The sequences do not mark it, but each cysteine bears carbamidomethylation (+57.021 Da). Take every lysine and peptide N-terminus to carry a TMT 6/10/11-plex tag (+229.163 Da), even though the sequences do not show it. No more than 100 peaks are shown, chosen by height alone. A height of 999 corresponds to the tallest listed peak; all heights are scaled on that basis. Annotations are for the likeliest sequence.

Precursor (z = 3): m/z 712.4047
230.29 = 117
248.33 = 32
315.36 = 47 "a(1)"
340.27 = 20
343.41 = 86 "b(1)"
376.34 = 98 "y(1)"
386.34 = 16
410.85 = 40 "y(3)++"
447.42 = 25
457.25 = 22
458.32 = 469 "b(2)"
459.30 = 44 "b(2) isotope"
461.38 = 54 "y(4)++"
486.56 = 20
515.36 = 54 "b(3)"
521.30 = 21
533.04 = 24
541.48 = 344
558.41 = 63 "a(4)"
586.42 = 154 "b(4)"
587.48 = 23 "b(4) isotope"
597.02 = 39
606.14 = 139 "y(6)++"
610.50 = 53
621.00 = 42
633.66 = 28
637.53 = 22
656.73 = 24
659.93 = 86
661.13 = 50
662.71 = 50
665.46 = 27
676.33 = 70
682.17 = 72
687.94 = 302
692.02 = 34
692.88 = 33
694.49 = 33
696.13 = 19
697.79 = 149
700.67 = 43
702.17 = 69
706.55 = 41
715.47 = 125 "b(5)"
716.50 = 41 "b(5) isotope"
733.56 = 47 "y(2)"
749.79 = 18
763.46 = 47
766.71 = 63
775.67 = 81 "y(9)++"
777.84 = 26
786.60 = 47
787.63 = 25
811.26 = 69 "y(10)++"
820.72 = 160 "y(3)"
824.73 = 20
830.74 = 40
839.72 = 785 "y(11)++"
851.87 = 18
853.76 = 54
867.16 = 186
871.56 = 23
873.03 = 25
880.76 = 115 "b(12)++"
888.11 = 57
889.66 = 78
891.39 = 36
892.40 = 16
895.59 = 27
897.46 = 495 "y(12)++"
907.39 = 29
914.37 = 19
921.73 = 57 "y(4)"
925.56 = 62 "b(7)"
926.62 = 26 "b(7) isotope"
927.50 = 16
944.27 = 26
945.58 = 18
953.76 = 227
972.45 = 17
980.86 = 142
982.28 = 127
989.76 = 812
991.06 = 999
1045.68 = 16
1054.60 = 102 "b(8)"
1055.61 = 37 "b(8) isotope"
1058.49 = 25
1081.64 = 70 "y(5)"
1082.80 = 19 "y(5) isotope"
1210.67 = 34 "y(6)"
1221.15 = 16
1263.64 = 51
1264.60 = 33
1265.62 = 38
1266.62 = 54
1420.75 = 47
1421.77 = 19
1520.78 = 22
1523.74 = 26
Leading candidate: LDGAEPLECTSKK, 99%
Mods: only the fixed ones
Molecular formula: C84[13C]12H162N19[15N]3O29S
Calculated mass: 2134.1912 Da
Precursor error: +0.5 ppm
Share of listed intensity explained: 39%
Protein's organism: Saccharomyces cerevisiae
Precursor neutral mass: 2134.192 Da

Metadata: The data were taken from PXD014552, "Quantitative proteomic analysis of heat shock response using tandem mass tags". Source organism: Saccharomyces cerevisiae. The sample: run type: fraction series; method: TMT 2-plex, multinotch SPS-MS3, Orbitrap Fusion; fraction: super-fraction 3. Fragments were measured at unit resolution, so match them within 0.5 m/z.